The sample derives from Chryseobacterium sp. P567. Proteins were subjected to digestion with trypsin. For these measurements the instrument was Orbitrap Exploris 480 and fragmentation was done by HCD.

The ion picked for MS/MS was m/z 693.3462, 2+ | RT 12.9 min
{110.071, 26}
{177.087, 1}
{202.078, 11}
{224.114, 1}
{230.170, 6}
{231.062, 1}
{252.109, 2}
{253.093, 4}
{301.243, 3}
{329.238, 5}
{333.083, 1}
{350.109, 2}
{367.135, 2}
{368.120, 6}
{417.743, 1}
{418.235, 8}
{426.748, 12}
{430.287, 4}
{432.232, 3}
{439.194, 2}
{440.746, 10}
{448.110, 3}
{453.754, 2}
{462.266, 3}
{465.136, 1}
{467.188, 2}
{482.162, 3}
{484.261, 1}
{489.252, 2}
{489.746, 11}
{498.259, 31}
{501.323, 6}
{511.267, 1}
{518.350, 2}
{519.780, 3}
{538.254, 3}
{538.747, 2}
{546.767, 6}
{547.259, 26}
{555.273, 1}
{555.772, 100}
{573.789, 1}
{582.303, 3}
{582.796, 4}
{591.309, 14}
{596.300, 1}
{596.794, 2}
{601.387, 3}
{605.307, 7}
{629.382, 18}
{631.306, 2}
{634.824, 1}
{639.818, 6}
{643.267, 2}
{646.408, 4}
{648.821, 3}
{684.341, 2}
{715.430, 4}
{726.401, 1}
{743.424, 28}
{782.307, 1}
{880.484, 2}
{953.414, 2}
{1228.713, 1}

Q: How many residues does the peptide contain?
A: Number of residues: 11.

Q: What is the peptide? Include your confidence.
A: [+229.1629]-VTAQNHDDVSA
Reliability: almost certain
Runners-up: none found

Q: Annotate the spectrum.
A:
110.071 imm(H)
177.087 y2
224.114 int NH-CO
230.170 intact tag
231.062 int DD
252.109 int NH
253.093 int HD
301.243 a1
329.238 b1
367.135 int NHD
368.120 int HDD
430.287 b2
432.232 b6-NH3^2
440.746 b6^2
467.188 int HDDV
482.162 int NHDD
489.252 b7-H2O^2
489.746 b7-NH3^2
498.259 b7^2
501.323 b3
546.767 b8-H2O^2
547.259 b8-NH3^2
555.772 b8^2
596.300 b9-H2O^2
596.794 b9-NH3^2
601.387 a4
605.307 b9^2
629.382 b4
639.818 b10-H2O^2
643.267 y6
648.821 b10^2
684.341 precursor-H2O^2
715.430 a5
726.401 b5-NH3
743.424 b5
880.484 b6

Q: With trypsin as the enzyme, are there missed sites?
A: None present.

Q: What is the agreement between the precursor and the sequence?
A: The error is -0.5 ppm relative to the theoretical m/z of 693.3466.

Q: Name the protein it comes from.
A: Trigger factor (EG352_10870, A0AAD0YSS9, Chryseobacterium indologenes), residues 3 to 13 (shared; other genes: 2).

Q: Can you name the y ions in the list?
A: y2 and y6.